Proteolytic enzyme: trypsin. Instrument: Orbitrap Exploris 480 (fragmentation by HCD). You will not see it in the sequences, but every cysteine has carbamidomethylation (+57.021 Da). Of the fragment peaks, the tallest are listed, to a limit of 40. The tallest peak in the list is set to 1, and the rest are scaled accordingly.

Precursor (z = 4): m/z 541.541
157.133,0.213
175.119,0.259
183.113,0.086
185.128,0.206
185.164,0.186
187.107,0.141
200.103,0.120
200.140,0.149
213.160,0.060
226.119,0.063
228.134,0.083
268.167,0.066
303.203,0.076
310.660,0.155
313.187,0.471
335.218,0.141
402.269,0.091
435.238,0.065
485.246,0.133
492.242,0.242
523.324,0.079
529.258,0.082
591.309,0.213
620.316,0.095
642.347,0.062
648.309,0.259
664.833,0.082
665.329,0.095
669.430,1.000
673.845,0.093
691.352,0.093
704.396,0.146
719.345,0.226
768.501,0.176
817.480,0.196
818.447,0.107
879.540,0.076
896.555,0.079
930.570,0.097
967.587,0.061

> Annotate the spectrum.
y1 (175.119); y4 (492.242); y5 (591.309); y6 (704.396); y7 (817.480); y8 (930.570); b4 (485.246); b5 (648.309); b6 (719.345); b12 2+ (673.845); b12-H2O 2+ (664.833); b12-NH3 2+ (665.329); a5 (620.316); a6 (691.352); int(AVG) (228.134)

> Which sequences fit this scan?
#1 VRDNYAVGDDKLLIVTTDR [0.99]
Apparently also in the isolation window: LAQVPGIVGVK, 2+, precursor 540.84. Ions: b2 (185.128); y3 (303.203); b3 (313.187); y4 (402.269); y7 (669.430); y8 (768.501); y9 (896.555); y10 (967.587)